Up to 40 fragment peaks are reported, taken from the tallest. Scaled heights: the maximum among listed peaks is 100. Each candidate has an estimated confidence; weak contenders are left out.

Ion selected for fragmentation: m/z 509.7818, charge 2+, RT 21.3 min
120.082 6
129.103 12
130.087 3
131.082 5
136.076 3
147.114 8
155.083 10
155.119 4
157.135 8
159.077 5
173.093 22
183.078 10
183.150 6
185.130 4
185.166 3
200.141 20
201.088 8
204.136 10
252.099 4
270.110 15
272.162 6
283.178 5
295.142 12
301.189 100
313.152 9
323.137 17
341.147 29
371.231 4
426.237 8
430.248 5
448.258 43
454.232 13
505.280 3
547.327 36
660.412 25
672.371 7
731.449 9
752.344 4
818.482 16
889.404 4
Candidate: EASAIVFPGK
How sure: 99%
Elemental formula: C47H75N11O14; Theoretical neutral mass: 1017.5495 Da; Source protein: Zinc ribbon domain-containing protein (KsCSTR_03840, Q1PXU9); Residues: 102-111; Protein's organism: Kuenenia stuttgartiensis; Measured neutral mass: 1017.549 Da
What each peak is:
- imm. F, 120.082
- y1-H2O, 129.103
- y1-NH3, 130.087
- AS-CO internal, 131.082
- y1, 147.114
- PG internal, 155.083
- AI-CO internal, 157.135
- AS internal, 159.077
- a2, 173.093
- b2-H2O, 183.078
- AI internal, 185.130
- b2, 201.088
- y2, 204.136
- b3-H2O, 270.110
- SAI internal, 272.162
- y3-H2O, 283.178
- y3, 301.189
- b4-H2O, 341.147
- SAIV internal, 371.231
- y4-H2O, 430.248
- y4, 448.258
- b5-H2O, 454.232
- y5, 547.327
- y6, 660.412
- y7, 731.449
- y8, 818.482

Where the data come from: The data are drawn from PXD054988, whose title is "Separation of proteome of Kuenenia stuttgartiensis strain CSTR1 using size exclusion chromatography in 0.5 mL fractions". The material is from Candidatus Kuenenia stuttgartensis. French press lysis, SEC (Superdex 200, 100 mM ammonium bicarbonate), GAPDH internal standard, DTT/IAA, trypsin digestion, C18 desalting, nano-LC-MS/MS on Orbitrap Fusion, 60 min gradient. Recorded for this sample: run type: fraction series; strain: CSTR1; material: cell extract; extract: size exclusion fraction F3 (0.5 mL); fraction: F3. Proteins were subjected to digestion with trypsin. For these measurements the instrument was Orbitrap Fusion and fragmentation was done by HCD.